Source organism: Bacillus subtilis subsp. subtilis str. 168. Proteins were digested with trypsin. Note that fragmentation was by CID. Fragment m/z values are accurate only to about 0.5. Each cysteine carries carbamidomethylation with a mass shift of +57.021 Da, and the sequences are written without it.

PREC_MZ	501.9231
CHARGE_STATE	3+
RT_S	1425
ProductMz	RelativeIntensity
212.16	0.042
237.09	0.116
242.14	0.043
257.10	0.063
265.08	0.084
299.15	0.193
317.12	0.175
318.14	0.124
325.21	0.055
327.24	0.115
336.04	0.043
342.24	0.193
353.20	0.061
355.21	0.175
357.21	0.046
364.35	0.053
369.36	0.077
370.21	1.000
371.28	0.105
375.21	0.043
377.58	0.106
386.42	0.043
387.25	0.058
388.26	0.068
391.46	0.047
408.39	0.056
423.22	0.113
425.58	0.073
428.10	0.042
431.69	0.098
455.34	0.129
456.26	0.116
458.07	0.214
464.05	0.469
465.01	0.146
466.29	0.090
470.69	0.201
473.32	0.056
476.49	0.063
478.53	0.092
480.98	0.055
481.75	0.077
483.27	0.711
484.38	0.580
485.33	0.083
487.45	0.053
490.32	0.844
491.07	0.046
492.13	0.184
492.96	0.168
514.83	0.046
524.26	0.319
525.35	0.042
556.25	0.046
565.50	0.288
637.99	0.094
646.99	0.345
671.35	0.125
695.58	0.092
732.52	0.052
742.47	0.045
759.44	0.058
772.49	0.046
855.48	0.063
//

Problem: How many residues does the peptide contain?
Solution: Residues: 12.

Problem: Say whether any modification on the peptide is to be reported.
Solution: None.

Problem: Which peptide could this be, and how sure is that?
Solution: NPYTQKTFTTFR (prob. 99%)

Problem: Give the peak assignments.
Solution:
423.22: y3+
524.26: y4+
671.35: y5+
772.49: y6+
514.83: y8++
565.50: y9++
646.99: y10++
431.69: y10+++
695.58: y11++
464.05: y11+++
375.21: b3+
732.52: b6+
637.99: y10-H2O++
357.21: b3-H2O+
525.35: y4+ iso1

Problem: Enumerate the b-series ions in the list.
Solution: b3 and b6.

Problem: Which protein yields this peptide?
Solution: Benzaldehyde dehydrogenase YfmT (yfmT, O06478), residues 29 to 40.

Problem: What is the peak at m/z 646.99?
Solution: What appears at m/z 646.99 is y10++, namely the last 10 residues (YTQKTFTTFR), charge 2+.